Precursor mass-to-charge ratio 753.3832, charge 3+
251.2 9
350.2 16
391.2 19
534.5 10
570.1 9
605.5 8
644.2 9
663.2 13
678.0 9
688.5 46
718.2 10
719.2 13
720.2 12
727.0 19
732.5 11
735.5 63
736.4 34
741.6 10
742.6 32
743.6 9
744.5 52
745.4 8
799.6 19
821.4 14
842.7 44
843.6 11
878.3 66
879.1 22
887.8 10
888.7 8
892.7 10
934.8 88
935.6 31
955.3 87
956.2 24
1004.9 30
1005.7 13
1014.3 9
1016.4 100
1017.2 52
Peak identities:
b2: 251.2
b3: 350.2
b10^2: 534.5
b11^2: 570.1
b12^2: 605.5
b13^2: 663.2
b15^2: 799.6
y8: 821.4
b17^2: 892.7
y19^2: 955.3
y20^2: 1004.9
b20^2: 1014.3
Top candidate: LHVPAVTHLVAADLC[+57.0215]GEGGEGR
Probability correct: 99%
Modifications: carbamidomethylation on C15 | Formula: C96H156N30O31S | Precursor mass error: +0.2 ppm | Measured neutral mass: 2257.128 Da | Order not shown by the fragments: L1-H2, P4-V10, G16-E17, G18-E20, G21-R22

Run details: The origin of the sample is Chlamydomonas reinhardtii. Experimental condition: run type: fraction series; strain: UTEX 2337 (cell wall-less); material: whole cells; extract: nuclear extract (CelLytic PN kit); method: size exclusion fractionation (BioSep-SEC-s4000), Orbitrap Fusion; fraction: 27. Peptides were generated by digestion with trypsin. Fragment m/z values are accurate only to about 0.5.